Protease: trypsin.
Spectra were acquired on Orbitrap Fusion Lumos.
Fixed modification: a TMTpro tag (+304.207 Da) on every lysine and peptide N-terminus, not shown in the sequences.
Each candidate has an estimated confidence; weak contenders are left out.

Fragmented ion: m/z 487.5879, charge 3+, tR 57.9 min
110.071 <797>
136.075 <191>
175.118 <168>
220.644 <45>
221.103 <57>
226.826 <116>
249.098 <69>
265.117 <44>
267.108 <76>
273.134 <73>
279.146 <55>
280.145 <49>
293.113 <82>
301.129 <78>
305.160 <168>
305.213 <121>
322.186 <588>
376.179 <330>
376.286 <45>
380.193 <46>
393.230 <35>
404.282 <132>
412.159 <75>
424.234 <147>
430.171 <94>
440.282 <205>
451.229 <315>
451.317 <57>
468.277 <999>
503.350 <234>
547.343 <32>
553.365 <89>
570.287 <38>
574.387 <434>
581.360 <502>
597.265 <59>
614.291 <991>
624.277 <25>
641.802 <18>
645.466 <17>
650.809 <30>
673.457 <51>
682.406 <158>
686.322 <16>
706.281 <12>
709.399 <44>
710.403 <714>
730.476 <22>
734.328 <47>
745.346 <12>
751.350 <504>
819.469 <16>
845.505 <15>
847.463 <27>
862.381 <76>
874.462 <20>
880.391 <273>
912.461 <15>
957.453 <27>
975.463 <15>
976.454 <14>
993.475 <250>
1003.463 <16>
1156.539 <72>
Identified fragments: 175.118 -> y1 +R, 322.186 -> y2 +F, 451.229 -> y3 +E, 614.291 -> y4 +Y, 751.350 -> y5 +H, 376.179 -> y5(2+), 880.391 -> y6 +E, 993.475 -> y7 +L, 468.277 -> b1 +Y, 581.360 -> b2 +L, 710.403 -> b3 +E, 847.463 -> b4 +H, 424.234 -> b4(2+), 570.287 -> b6(2+) +YE, 305.160 -> y2-17, 597.265 -> y4-17, 734.328 -> y5-17, 862.381 -> y6-18, 975.463 -> y7-18, 976.454 -> y7-17, 440.282 -> a1, 553.365 -> a2, 682.406 -> a3, 819.469 -> a4, 249.098 -> int EH-18, 265.117 -> int YE-28, 267.108 -> int EH, 273.134 -> int HY-28, 293.113 -> int YE, 301.129 -> int HY, 380.193 -> int LEH, 412.159 -> int EHY-18, 430.171 -> int EHY, 110.071 -> Imm-H, 136.075 -> Imm-Y, 305.213 -> intact tag
Proposed sequence: YLEHYEFR
Chance of being right: 99%
Chemical formula: C63[13C]7H98N14[15N]2O18
Mass error: -0.1 ppm
Explained intensity: 83%
Cleavages seen: 7 of 7
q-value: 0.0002
Residues the ladder does not order: none